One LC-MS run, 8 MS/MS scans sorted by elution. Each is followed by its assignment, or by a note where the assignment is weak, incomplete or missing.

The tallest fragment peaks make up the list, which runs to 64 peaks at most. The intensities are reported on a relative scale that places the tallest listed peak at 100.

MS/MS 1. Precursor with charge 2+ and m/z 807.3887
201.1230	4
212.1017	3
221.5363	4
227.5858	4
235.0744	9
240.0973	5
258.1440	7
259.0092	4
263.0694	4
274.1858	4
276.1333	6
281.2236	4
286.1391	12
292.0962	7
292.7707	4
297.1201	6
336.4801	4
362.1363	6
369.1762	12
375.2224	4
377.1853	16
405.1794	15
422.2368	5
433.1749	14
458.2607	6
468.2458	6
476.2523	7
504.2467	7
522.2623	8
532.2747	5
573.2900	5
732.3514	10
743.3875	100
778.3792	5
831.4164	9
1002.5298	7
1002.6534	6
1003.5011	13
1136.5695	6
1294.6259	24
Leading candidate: none found

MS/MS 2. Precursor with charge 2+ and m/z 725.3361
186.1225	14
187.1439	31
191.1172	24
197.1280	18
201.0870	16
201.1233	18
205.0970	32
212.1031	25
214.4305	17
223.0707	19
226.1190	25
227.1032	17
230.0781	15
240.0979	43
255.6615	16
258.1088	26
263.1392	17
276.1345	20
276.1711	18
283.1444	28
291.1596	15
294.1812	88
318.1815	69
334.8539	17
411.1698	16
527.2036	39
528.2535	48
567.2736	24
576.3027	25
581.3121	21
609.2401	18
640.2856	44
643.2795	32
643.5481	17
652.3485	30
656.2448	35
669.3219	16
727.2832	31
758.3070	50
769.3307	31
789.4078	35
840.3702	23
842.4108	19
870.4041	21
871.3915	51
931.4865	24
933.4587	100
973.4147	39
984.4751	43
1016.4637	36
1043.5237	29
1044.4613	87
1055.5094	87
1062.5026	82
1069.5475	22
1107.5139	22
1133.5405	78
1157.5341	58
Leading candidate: no reliable match

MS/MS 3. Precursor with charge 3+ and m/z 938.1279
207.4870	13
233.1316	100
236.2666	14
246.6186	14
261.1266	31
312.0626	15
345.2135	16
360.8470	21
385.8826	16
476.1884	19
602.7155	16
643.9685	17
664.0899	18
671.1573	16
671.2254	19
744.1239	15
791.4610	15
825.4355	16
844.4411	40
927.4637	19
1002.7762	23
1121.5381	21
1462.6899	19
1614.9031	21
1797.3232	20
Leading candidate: no confident match

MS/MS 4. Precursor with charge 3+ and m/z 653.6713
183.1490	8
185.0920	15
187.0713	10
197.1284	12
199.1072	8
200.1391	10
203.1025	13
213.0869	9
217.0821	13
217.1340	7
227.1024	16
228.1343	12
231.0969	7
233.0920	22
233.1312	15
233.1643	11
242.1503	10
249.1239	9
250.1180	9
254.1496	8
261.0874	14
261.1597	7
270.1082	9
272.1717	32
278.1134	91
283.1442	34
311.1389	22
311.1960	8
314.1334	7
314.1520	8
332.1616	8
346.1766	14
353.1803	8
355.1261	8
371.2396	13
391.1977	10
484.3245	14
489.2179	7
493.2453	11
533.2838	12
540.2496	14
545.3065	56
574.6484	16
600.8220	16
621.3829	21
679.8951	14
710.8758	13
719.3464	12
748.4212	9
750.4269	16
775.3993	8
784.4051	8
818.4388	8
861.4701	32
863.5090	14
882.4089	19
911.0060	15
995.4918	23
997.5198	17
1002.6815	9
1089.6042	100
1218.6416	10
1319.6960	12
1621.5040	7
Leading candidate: unknown
Several fragments fit a peptide of similar m/z: YNLFTTEPELEHLVPR, 3+, precursor 653.34. Ions: y(2) 272.1717, b(2) 278.1134, y(3) 371.2396, b(3) 391.1977, y(4) 484.3245, y(5) 621.3829, y(6) 750.4269, y(7) 863.5090, y(9) 1089.6042, y(10) 1218.6416, y(11) 1319.6960

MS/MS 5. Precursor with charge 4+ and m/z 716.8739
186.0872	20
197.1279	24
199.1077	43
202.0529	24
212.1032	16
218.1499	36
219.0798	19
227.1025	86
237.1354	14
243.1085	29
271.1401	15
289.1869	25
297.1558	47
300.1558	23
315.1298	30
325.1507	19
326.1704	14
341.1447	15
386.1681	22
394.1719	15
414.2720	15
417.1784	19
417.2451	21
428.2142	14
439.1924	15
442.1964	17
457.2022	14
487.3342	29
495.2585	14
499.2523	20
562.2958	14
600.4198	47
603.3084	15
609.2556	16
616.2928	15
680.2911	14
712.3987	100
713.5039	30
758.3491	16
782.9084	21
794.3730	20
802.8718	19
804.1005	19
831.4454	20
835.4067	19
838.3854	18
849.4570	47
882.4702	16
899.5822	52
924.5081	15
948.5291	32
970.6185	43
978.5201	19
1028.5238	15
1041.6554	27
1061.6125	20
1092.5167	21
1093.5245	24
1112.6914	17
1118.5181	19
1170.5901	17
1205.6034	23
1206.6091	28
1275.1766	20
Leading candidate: unidentified
Several fragments fit a peptide of similar m/z: AM(ox)PGFDVYRPADANETAAAWLLALKR, 4+, precursor 716.62. Ions: b(2) 219.0798, y(4) 487.3342, y(5) 600.4198, y(6) 713.5039, y(7) 899.5822, y(8) 970.6185, y(9) 1041.6554, y(10) 1112.6914

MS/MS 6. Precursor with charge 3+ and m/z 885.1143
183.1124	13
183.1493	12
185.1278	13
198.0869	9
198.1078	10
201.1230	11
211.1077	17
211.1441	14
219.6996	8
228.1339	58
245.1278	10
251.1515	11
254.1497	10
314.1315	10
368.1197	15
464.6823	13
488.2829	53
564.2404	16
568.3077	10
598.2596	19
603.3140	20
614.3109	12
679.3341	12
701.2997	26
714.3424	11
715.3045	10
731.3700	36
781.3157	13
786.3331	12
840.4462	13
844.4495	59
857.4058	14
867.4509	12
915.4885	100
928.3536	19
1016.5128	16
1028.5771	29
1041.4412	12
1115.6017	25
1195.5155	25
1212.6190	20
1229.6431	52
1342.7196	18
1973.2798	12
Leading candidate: no reliable match

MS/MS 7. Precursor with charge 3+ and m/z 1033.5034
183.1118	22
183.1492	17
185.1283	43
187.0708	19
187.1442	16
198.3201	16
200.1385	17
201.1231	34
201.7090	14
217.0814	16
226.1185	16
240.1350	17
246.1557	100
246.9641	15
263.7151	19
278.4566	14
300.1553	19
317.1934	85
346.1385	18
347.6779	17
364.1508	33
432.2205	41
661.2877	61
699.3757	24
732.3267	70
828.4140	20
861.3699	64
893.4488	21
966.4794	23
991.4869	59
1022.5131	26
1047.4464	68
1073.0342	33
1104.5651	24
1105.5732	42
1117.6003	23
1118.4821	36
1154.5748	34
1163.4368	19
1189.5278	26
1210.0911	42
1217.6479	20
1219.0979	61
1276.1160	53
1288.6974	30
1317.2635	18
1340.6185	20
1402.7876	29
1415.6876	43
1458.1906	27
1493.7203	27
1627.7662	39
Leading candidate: IADTFDQYTLFRPDLLAAWEAGGDDAAR
Estimated confidence: 99%
Monoisotopic mass: 3097.4781 Da | Share of listed intensity explained: 57% | Stretches of unproven order: I1-A2, T4-F5, D6-Q7, L10-R12, P13-D14, G22-D24, A27-R28
Peak labels:
185.1283 b(2)
187.0708 AD internal
217.0814 DT internal
246.1557 y(2)
300.1553 b(3)
317.1934 y(3)
346.1385 DTF-H2O internal
364.1508 DTF internal
432.2205 y(4)
661.2877 y(7)
732.3267 y(8)
861.3699 y(9)
1022.5131 y(19)²⁺
1047.4464 y(10)
1073.0342 y(20)²⁺
1118.4821 y(11)
1154.5748 y(21)²⁺
1189.5278 y(12)
1210.0911 y(22)-NH3²⁺
1276.1160 y(23)²⁺
1415.6876 y(14)
1627.7662 y(16)

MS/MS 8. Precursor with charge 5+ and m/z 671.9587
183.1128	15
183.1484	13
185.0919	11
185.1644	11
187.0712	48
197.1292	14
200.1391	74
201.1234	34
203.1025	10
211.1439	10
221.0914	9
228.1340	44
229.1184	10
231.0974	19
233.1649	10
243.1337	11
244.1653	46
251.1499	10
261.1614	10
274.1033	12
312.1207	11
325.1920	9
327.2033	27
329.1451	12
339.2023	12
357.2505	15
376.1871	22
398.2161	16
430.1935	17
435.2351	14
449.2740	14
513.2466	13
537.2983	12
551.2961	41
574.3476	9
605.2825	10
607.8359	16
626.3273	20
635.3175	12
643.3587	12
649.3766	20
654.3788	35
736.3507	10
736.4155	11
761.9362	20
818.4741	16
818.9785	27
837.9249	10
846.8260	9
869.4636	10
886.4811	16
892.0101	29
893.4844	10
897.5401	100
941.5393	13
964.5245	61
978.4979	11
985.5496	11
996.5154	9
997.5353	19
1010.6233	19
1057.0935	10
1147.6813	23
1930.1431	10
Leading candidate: none found

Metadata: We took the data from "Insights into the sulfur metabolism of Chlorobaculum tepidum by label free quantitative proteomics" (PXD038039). The material is from Chlorobaculum tepidum TLS. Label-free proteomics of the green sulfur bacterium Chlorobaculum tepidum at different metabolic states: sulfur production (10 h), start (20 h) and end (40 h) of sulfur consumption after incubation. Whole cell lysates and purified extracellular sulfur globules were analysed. Experimental condition: material: whole cell lysate; time: 40 hours post incubation. Cleaved with trypsin. Fragmentation was carried out by HCD.